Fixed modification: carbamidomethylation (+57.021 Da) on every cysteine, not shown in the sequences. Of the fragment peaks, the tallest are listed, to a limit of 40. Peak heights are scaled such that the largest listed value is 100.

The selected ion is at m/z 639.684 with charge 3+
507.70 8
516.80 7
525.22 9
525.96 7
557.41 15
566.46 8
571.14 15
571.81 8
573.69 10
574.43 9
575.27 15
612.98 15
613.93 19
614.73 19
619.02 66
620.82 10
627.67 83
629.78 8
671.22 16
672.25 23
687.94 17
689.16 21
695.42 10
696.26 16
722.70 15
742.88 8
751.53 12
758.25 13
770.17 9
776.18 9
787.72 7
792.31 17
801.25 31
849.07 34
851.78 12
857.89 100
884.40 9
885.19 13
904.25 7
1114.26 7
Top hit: TTLVDELLKQSDTLNAR
Certainty: high, 99%
Competing matches: nothing close
Chemical formula: C81H141N23O30
Monoisotopic mass: 1916.0215 Da
Share of listed intensity explained: 39%
Bonds covered: 9 of 16
Neutral mass: 1916.030 Da
Peak identities: 516.80 is y9 2+; 571.81 is b10 2+; 573.69 is y10 2+; 574.43 is y5; 614.73 is b11 2+; 629.78 is y11 2+; 672.25 is b12 2+ or y6-NH3; 689.16 is y6; 776.18 is y7; 801.25 is y14 2+; 849.07 is y15-H2O 2+; 857.89 is y15 2+; 904.25 is y8

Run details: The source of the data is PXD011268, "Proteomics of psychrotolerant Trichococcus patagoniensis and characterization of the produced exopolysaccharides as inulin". The sample under study is from Trichococcus patagoniensis. Sample details: strain: DSM 18806T; material: cells; treatment: growth at 0 °C; extract: French press lysate, in-gel tryptic digest; fraction: gel slice b. Enzyme used for proteolysis: trypsin. MS2 spectra: CID, acquired on LTQ Orbitrap. Fragments were measured at unit resolution, so match them within 0.5 m/z.